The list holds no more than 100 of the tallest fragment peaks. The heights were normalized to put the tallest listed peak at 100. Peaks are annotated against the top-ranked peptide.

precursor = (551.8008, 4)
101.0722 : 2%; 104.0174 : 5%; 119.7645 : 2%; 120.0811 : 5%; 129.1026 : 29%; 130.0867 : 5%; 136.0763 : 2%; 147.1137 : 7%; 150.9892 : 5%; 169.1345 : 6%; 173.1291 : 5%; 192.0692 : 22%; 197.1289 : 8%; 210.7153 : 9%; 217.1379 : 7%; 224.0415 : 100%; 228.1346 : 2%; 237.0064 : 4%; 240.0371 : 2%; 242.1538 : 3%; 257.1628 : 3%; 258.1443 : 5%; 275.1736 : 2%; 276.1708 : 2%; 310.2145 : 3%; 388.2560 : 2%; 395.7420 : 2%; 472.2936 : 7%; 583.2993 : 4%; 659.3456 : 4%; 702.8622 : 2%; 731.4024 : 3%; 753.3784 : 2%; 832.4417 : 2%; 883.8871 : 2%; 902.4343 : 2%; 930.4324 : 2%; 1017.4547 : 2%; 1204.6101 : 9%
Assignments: nothing assigned
Best hit: unidentified
Neutral mass: 2203.174 Da

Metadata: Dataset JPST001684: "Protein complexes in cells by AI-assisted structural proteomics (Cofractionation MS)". Sample organism: Bacillus subtilis subsp. subtilis str. 168. The sample: strain: 168. The digest was prepared with trypsin. The peptides were measured on Q Exactive.